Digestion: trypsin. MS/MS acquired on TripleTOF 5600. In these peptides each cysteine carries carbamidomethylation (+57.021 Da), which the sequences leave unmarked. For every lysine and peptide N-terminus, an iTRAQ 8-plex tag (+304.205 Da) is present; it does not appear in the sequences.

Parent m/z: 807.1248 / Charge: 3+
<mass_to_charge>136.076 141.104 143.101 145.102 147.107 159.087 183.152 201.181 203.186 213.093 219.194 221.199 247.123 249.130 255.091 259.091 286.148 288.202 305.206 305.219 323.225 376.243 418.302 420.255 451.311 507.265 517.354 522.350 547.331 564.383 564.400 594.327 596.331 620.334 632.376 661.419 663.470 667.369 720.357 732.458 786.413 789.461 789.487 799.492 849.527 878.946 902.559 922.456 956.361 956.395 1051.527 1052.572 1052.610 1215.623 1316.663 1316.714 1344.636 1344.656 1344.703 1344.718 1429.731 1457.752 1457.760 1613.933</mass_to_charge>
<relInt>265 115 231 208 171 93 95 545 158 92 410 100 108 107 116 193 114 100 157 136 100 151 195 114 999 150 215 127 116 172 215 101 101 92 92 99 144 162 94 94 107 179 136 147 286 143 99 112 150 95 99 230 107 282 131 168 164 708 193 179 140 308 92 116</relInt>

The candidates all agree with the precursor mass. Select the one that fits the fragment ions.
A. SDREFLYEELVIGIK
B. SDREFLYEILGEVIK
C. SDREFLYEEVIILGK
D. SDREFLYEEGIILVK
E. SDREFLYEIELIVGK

B, which is SDREFLYEILGEVIK. Matched b and y fragment ions: 6 for A, 10 for B, 5 for C, 7 for D and 6 for E.

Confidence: very high, 99%
Marked peaks: y(1) = 451.311, b(8) = 1344.656, y(5) = 849.527, b(7) = 1215.623, imm Y = 136.076, b(6) = 1052.572, y(2) = 564.400, b(2) = 507.265, y(3) = 663.470, b(12)++ = 878.946, a(8) = 1316.663, b(5)-NH3 = 922.456, b(9)-H2O++ = 720.357, b(9) = 1457.760